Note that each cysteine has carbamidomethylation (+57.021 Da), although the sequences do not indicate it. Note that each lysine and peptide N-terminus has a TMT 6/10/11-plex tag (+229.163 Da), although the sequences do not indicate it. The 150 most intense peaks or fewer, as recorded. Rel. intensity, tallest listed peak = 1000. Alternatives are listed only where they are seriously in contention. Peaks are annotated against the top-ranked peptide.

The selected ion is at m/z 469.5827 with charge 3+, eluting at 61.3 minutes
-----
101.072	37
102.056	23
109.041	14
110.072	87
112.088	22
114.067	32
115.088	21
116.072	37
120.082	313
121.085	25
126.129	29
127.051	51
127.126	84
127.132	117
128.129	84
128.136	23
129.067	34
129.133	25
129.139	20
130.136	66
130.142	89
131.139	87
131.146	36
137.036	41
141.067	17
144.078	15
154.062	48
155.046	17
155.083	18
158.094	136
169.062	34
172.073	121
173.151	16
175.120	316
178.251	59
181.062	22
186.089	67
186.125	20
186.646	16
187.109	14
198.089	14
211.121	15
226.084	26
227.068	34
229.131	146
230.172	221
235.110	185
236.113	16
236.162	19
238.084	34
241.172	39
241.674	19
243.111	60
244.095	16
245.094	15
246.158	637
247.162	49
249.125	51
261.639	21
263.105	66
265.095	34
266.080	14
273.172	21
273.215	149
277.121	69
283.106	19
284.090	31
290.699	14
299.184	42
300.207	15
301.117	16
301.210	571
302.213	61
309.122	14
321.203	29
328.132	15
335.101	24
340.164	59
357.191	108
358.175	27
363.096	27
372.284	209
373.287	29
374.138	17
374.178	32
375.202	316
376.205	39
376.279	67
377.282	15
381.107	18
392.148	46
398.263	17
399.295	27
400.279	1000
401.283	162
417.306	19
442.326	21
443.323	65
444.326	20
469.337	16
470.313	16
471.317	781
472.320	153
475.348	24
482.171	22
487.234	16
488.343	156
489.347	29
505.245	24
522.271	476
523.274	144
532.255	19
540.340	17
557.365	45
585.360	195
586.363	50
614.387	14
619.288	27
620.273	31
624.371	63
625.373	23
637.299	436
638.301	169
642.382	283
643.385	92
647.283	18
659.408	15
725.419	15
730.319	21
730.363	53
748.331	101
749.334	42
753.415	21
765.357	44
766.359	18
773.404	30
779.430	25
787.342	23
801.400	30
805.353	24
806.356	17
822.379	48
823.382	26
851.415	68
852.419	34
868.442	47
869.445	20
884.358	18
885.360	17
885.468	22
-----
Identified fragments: imm Q at 101.072; imm E at 102.056; imm R-17 at 112.088; imm F at 120.082; imm F 13C at 121.085; tag reporter at 126.129; tag reporter at 127.126; tag reporter at 127.132; tag reporter at 128.129; tag reporter at 128.136; tag reporter at 129.133; tag reporter at 129.139; tag reporter at 130.136; tag reporter at 130.142; tag reporter at 131.139; tag reporter at 131.146; int(NG-28) at 144.078; y1-17 at 158.094; int(NG) at 172.073; y1 at 175.120; int(AN) at 186.089; y2-17 at 229.131; cleaved tag at 230.172; int(DF-28) at 235.110; int(DF-28) 13C at 236.113; int(ANG) at 243.111; int(QD) at 244.095; y2 at 246.158; y2 13C at 247.162; int(FE-28) at 249.125; y4(2+) at 261.639; int(DF) at 263.105; a1 at 273.215; int(FE) at 277.121; int(GQD) at 301.117; b1 at 301.210; b1 13C at 302.213; y3-18 at 357.191; y3-17 at 358.175; a2 at 372.284; a2 13C at 373.287; int(DFE-18) at 374.138; y6-18(2+) at 374.178; y3 at 375.202; y3 13C at 376.205; int(DFE) at 392.148; b2 at 400.279; b2 13C at 401.283; a3 at 443.323; a3 13C at 444.326; b3 at 471.317; b3 13C at 472.320; y4-17 at 505.245; y4 at 522.271; y4 13C at 523.274; a4 at 557.365; b4 at 585.360; b4 13C at 586.363; a5 at 614.387; y5-18 at 619.288; y5-17 at 620.273; b5-18 at 624.371; b5-18 13C at 625.373; y5 at 637.299; y5 13C at 638.301; b5 at 642.382; b5 13C at 643.385; y6-17 at 748.331; y6-17 13C at 749.334; b6-17 at 753.415; y6 at 765.357; y6 13C at 766.359; y7-17 at 805.353; y7-17 13C at 806.356; y7 at 822.379; y7 13C at 823.382; b7-17 at 868.442; b7-17 13C at 869.445; b7 at 885.468
Leading candidate: AVANGQDFEAR
Confidence: 99%
Theoretical neutral mass: 1405.7153 Da
Precursor error: +7.8 ppm
Share of listed intensity explained: 82%
Cleavages seen: 10 of 10
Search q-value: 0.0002
Protein: Iron-containing alcohol dehydrogenase (Dhaf_0514, B8FUT5)
Position in protein: 234-244
Protein's organism: Desulfitobacterium hafniense
Neutral mass: 1405.726 Da
Stretches of unproven order: none

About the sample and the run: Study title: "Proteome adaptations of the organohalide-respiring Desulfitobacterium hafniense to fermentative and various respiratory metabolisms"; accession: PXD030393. Biological source: Desulfitobacterium hafniense DCB-2. Conditions of this sample: strain: DCB-2; material: cells; extract: OFF-Gel peptide fraction; fraction: 02. Digestion: trypsin. Instrument used: Orbitrap Fusion Lumos. Fragmentation used: HCD.